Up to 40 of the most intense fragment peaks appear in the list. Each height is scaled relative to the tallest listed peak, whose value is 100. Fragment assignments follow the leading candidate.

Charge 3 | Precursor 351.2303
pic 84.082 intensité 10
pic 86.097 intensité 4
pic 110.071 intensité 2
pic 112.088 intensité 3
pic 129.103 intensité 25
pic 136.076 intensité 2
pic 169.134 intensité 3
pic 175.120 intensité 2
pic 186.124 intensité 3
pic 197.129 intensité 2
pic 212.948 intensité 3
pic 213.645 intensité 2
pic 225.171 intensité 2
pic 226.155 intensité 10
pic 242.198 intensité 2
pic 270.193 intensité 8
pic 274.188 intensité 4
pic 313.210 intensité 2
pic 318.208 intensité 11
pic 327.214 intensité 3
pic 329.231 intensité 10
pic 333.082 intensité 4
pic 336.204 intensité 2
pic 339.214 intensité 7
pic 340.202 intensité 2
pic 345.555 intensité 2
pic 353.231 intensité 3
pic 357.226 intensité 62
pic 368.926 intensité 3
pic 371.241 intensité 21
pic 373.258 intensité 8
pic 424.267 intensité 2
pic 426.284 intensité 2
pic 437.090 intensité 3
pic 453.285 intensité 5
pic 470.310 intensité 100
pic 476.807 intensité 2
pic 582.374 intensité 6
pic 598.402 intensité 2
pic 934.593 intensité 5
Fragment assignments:
y(2) +RV: 274.188
y(3) +V: 373.258
y(4) +P: 470.310
y(5) +K: 598.402
b(2) +RL: 270.193
b(3) +S: 357.226
b(5) +PK: 582.374
b(8) +PVR: 934.593
y(4)-17: 453.285
b(3)-18: 339.214
b(3)-17: 340.202
a(2): 242.198
a(3): 329.231
p-17(3+): 345.555
int(PV-28): 169.134
int(PV): 197.129
int(PK): 226.155
int(PVR): 353.231
immonium K-17: 84.082
immonium L/I: 86.097
immonium R-17: 112.088
Proposed peptide: RLSPKPVRV [almost certain]
Modifications: none; Formula: C47H86N16O11; Precursor error: +2.7 ppm; Matched intensity: 73%; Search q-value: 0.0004; Order not fixed by the main ion series: R1-L2

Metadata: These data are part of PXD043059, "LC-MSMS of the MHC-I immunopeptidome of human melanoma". The sample is from Homo sapiens. Recorded for this sample: extract: MHC class I immunoprecipitated peptides. The peptides were not produced by a protease digestion step. Recorded on orbitrap.